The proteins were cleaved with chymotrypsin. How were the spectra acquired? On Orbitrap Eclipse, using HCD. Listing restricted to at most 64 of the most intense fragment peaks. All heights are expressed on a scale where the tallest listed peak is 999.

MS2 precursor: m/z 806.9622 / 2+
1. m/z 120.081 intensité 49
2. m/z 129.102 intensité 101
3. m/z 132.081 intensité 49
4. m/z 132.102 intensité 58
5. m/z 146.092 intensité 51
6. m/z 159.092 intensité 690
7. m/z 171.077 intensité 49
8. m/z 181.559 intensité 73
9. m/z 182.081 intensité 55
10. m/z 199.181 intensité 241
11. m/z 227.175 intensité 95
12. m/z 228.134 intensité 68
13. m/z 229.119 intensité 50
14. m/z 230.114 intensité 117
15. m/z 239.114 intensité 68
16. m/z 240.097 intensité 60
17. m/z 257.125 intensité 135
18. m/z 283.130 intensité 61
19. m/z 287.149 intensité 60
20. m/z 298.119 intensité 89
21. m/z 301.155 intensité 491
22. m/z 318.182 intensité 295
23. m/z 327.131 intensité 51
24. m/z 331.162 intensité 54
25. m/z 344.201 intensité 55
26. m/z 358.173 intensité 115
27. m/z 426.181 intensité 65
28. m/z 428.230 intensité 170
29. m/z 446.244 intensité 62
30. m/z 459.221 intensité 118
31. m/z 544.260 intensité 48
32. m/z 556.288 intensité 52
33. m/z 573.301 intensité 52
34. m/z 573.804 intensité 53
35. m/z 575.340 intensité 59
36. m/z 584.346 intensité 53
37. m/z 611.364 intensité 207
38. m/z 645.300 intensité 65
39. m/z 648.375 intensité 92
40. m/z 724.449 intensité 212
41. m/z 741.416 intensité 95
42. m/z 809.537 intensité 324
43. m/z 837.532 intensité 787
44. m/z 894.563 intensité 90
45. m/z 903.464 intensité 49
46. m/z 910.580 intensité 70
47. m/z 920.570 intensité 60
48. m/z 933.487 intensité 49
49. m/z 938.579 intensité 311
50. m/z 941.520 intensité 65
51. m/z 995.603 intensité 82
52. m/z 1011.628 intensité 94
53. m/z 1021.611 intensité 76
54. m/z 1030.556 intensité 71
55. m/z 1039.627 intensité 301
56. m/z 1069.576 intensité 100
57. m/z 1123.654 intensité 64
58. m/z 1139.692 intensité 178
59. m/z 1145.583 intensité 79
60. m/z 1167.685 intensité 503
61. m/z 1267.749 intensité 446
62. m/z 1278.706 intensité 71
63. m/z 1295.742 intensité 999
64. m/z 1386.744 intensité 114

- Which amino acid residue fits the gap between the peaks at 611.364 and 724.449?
  The gap amounts to 113.085; the matching residue is leucine or isoleucine (L/I) at residue mass 113.084.

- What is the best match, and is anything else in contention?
  LINNRLITTQQWL, 0.99

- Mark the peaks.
  132.102	y1
159.092	imm(W)
199.181	a2
227.175	b2
228.134	internal IN
230.114	internal TQ
257.125	internal QQ
318.182	y2
331.162	internal TTQ
358.173	internal TQQ
428.230	y3-H2O
446.244	y3
459.221	internal TTQQ
556.288	y4-H2O
575.340	b10-H2O++
584.346	b10++
611.364	b5
648.375	b11++
724.449	b6
741.416	b12++
809.537	a7
837.532	b7
910.580	a8
920.570	b8-H2O
938.579	b8
1011.628	a9
1021.611	b9-H2O
1039.627	b9
1139.692	a10
1167.685	b10
1267.749	a11
1278.706	b11-NH3
1295.742	b11
1386.744	y11

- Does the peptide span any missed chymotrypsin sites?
  3 missed, following L1, L6 and W12.

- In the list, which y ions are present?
  y1, y2, y3 and y11.

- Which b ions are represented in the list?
  b2, b5, b6, b7, b8, b9, b10, b11 and b12.

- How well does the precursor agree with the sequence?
  Taking 806.9621 as the calculated m/z, the error equals +0.1 ppm.